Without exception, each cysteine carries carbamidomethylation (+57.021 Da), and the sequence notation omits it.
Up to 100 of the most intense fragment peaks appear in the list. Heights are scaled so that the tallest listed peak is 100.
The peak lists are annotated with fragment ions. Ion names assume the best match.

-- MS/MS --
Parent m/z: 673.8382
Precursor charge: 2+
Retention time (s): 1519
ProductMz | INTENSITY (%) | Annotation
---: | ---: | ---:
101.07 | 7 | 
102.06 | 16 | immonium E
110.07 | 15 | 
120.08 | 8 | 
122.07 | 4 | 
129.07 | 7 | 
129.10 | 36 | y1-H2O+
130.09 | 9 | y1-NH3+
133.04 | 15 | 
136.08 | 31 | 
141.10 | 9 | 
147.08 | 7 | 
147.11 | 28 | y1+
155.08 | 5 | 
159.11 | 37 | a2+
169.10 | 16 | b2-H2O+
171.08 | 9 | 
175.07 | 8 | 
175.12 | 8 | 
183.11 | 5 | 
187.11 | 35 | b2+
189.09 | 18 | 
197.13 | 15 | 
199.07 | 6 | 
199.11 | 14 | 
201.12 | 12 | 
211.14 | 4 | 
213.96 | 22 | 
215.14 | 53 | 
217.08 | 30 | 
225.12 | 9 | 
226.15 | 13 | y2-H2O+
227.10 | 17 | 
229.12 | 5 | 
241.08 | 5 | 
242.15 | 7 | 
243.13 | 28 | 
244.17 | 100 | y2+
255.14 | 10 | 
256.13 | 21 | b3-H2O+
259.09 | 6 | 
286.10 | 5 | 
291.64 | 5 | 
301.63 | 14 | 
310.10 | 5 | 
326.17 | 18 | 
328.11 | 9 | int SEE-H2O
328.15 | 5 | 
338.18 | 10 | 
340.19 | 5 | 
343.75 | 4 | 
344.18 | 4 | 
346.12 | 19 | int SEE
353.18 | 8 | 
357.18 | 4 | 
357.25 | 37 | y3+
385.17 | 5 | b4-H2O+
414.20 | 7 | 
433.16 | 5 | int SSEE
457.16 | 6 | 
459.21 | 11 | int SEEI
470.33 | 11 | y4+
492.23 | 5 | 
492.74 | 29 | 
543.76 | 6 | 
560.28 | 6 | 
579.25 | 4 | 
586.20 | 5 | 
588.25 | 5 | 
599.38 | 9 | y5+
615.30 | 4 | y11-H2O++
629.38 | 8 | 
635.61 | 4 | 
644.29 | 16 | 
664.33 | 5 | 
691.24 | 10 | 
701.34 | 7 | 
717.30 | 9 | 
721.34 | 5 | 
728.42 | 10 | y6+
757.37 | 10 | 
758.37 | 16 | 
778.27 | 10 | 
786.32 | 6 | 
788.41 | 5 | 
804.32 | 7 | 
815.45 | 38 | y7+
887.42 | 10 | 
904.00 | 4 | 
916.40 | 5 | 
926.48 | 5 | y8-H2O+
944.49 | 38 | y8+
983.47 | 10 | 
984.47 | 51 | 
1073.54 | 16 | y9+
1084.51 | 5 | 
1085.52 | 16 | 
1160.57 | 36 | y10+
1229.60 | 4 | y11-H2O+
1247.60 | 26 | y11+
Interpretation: VSSEESEEILPK
Conf.: firm, 99%
Lower-ranked matches: none
Modifications: none
Chemical formula: C57H95N13O24
Precursor mass error: +0.4 ppm
Matched intensity: 43%
Bond coverage: 11 of 11
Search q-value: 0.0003
Neutral mass: 1345.662 Da
Residues the ladder does not order: none

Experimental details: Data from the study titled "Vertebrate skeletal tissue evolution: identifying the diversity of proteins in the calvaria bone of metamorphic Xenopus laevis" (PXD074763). The sample was taken from Xenopus laevis. Conditions of this sample: material: calvaria bone (frontoparietal); time: stage NF60 (metamorphic tadpole). The protein sample was treated with trypsin for digestion. Acquisition details: instrument Q Exactive HF-X, fragmentation HCD.